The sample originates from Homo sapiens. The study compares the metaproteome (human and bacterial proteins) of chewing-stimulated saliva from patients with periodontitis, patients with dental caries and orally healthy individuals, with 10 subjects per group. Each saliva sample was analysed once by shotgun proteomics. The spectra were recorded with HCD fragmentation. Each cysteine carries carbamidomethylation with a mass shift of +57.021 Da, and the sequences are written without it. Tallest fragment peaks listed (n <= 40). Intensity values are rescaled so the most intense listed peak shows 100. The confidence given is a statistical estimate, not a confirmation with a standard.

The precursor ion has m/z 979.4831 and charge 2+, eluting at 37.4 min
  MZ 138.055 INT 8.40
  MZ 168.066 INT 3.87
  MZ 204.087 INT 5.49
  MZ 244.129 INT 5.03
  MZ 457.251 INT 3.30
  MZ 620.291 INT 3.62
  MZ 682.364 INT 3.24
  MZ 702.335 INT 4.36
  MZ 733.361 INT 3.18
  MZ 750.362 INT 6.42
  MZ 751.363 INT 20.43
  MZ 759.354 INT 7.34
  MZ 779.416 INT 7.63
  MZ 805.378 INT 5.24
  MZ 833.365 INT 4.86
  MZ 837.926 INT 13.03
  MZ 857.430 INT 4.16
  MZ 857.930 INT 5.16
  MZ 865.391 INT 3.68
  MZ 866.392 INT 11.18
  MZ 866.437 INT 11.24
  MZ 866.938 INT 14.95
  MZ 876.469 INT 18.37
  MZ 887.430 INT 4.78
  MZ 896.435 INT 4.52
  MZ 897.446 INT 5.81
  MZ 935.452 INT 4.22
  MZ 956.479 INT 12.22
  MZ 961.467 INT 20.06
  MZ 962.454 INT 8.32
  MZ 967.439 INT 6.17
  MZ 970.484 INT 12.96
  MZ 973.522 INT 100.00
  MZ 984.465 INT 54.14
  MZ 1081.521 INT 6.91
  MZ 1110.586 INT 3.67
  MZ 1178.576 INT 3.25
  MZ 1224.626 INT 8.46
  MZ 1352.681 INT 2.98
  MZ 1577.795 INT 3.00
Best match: PQGPPQQGGHPPPPQGRPQ via the M+1 peak [strong, 90%]
Elemental formula: C85H129N29O25 | Calculated mass: 1955.9714 Da | Matched intensity: 68% | Source protein: Salivary acidic proline-rich phosphoprotein 1/2 (PRH1, P02810) | Protein positions: 91-109 | Organism: Homo sapiens | Neutral mass: 1956.952 Da (M+1 peak) | Order not fixed by the main ion series: P1-Q2, P5-Q6, P14-Q15, G16-R17, P18-Q19
What each peak is:
244.129	y2
457.251	y4
682.364	y6
733.361	b7
779.416	y7
837.926	y16^2
857.430	b17^2
857.930	y17-NH3^2
866.437	y17^2
866.938	y17^2+i
876.469	y8
897.446	b18-NH3^2
967.439	b10-NH3
970.484	precursor-NH3^2
973.522	y9
984.465	b10
1081.521	b11
1110.586	y10
1178.576	b12
1224.626	y12
1352.681	y13
1577.795	y15